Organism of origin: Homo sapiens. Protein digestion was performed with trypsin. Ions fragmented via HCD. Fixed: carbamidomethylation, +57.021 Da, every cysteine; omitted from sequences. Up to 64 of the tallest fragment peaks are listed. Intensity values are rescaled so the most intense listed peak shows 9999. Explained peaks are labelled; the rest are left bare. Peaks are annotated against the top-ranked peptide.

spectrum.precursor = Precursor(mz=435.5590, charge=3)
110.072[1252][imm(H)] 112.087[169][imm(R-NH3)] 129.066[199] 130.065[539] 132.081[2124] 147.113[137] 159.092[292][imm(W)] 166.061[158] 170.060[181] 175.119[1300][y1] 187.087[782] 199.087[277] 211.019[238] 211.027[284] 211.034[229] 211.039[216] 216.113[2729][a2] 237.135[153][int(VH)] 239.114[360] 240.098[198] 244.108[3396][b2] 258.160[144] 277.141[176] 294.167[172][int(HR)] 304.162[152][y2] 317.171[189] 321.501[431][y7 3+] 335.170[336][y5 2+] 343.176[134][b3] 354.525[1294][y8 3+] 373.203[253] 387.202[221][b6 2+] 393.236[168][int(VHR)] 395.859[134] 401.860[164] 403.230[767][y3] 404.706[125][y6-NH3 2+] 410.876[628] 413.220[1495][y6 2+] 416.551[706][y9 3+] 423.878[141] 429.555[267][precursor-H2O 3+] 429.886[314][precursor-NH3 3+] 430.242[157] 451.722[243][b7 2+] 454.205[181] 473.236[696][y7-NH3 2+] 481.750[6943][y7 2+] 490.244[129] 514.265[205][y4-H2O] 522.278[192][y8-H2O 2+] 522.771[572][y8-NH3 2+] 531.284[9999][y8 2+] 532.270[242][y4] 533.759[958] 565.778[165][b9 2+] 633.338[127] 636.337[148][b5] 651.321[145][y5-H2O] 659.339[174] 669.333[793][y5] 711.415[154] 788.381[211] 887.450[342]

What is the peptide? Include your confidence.
1. GWVHRHEVER 99%